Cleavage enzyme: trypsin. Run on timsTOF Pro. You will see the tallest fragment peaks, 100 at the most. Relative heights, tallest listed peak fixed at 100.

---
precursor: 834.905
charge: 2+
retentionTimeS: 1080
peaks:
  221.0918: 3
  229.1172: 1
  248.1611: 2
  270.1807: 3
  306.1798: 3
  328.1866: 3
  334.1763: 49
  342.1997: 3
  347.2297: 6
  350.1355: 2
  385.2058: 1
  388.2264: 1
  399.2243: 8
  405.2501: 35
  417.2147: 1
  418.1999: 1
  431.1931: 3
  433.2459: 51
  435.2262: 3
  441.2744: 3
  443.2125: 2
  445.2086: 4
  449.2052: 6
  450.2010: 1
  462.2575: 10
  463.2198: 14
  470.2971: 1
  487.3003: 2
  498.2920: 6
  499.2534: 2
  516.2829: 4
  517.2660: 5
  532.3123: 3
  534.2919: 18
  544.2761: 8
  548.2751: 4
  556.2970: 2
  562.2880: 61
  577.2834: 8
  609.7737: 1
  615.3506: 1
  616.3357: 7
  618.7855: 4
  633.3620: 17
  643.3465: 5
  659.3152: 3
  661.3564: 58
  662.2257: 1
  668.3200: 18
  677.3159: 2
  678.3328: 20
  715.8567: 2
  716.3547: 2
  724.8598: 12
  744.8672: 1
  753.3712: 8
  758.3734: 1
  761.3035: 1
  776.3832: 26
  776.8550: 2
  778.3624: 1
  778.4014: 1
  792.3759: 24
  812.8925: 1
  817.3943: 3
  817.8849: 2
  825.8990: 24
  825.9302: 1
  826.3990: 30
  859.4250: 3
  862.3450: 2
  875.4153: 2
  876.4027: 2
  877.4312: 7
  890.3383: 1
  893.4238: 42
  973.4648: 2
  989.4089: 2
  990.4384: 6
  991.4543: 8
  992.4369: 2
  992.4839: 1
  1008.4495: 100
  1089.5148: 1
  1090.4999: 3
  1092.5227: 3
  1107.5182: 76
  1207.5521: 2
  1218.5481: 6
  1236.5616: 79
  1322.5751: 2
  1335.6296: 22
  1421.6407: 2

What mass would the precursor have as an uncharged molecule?
By the relation M = (m/z − 1.00728) × 2, M is 1667.795 Da.

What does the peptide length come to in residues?
15 amino acid residues.

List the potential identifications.
YGLVEVDTNTDDVTK, almost certain

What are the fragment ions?
248.1611,y2+
347.2297,y3+
462.2575,y4+
577.2834,y5+
678.3328,y6+
792.3759,y7+
893.4238,y8+
1008.4495,y9+
1107.5182,y10+
1236.5616,y11+
618.7855,y11++
1335.6296,y12+
668.3200,y12++
724.8598,y13++
753.3712,y14++
221.0918,b2+
334.1763,b3+
433.2459,b4+
562.2880,b5+
661.3564,b6+
776.3832,b7+
877.4312,b8+
1092.5227,b10+
1207.5521,b11+
1322.5751,b12+
1421.6407,b13+
875.4153,y8-H2O+
876.4027,y8-NH3+
990.4384,y9-H2O+
1089.5148,y10-H2O+
1090.4999,y10-NH3+
1218.5481,y11-H2O+
609.7737,y11-H2O++
659.3152,y12-H2O++
715.8567,y13-H2O++
544.2761,b5-H2O+
643.3465,b6-H2O+
758.3734,b7-H2O+
859.4250,b8-H2O+
973.4648,b9-H2O+
306.1798,a3+
405.2501,a4+
534.2919,a5+
633.3620,a6+
825.8990,p-H2O++
229.1172,int. VE
270.1807,int. GLV
328.1866,int. VEV
399.2243,int. GLVE
441.2744,int. LVEV
443.2125,int. VEVD
716.3547,y13-H2O++ isotope
826.3990,p-H2O++ isotope